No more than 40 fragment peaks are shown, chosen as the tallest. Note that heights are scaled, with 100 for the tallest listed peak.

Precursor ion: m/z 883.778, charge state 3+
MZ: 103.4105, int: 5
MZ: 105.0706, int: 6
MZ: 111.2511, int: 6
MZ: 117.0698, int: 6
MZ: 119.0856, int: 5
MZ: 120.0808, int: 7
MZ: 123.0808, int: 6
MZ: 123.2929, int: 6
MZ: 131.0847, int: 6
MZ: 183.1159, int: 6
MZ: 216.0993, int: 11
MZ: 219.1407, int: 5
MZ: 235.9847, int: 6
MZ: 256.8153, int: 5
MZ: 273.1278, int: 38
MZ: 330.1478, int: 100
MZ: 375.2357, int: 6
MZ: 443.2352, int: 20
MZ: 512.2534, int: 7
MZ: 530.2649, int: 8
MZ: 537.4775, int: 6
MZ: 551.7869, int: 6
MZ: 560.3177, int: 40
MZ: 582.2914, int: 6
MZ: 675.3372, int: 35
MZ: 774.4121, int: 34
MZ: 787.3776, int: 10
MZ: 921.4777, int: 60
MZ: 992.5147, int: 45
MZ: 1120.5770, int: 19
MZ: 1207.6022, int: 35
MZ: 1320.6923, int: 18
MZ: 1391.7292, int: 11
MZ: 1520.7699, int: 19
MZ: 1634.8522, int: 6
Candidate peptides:
1. (+27.99)-MLGLSQEQTIEALSQAFVDGQSLR (0.90)
Modifications: formylation on the N-terminus; Formula: C113H185N31O40S; Share of listed intensity explained: 86%; Backbone bonds with an ion: 16 of 23; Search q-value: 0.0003; From protein: Probable 2-methylcitrate dehydratase (PDH1, Q12428); Protein's organism: Saccharomyces cerevisiae; Neutral mass: 2648.312 Da; Residues the ladder does not order: M1-L2, Q6-E7, Q8-I10, G20-Q21, S22-R24
Labelled peaks: b3 = 330.15, y8 = 921.48, y9 = 992.51, y5 = 560.32, b2 = 273.13, y6 = 675.34, y11 = 1207.60, y7 = 774.41, b4 = 443.24, y14 = 1520.77, y10 = 1120.58, y12 = 1320.69, y13 = 1391.73, SQ internal = 216.10, b7 = 787.38, b5 = 530.26, b5-H2O = 512.25, imm. F = 120.08, y3 = 375.24, y10-H2O²⁺ = 551.79

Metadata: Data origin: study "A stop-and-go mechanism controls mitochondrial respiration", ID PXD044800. Taxon: Saccharomyces cerevisiae. Experimental condition: material: mitochondria. The digestion used trypsin. The instrument used was Orbitrap Exploris 480.